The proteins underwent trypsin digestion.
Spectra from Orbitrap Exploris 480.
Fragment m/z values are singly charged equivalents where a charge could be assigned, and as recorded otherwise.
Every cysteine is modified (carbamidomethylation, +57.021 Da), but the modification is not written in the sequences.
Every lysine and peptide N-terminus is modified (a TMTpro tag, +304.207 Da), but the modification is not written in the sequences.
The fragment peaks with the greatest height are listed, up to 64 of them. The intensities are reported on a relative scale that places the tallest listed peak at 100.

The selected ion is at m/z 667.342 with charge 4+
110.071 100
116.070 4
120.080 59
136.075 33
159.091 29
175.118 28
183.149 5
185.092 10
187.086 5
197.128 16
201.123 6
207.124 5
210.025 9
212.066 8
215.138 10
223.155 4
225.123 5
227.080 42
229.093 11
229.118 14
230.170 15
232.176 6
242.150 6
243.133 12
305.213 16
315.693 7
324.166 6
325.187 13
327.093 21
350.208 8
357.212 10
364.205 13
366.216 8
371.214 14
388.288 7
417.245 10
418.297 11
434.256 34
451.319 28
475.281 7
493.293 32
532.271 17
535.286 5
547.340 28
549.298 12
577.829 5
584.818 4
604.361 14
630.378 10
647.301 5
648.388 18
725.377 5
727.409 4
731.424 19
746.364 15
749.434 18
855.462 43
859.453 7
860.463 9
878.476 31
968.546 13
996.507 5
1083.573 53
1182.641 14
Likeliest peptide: STPHAGLEANTTWHLVDDIER
ID confidence: high, 99%
Calculated monoisotopic mass: 2665.3421 Da
Explained intensity: 35%
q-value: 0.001
Measured neutral mass: 2665.339 Da
Residues whose order the peaks leave open: S1-T2, P3-H4, A5-G6, N10-W13, I19-E20
Peak identities: 175.118 y1 | 417.245 y3 | 532.271 y4 | 647.301 y5 | 746.364 y6 | 859.453 y7 | 996.507 y8 | 493.293 b2 | 727.409 b4 | 364.205 b4^2 | 855.462 b6 | 968.546 b7 | 549.298 b8^2 | 584.818 b9^2 | 475.281 b2-18 | 242.150 int(AGL) | 110.071 Imm-H | 159.091 Imm-W | 305.213 intact tag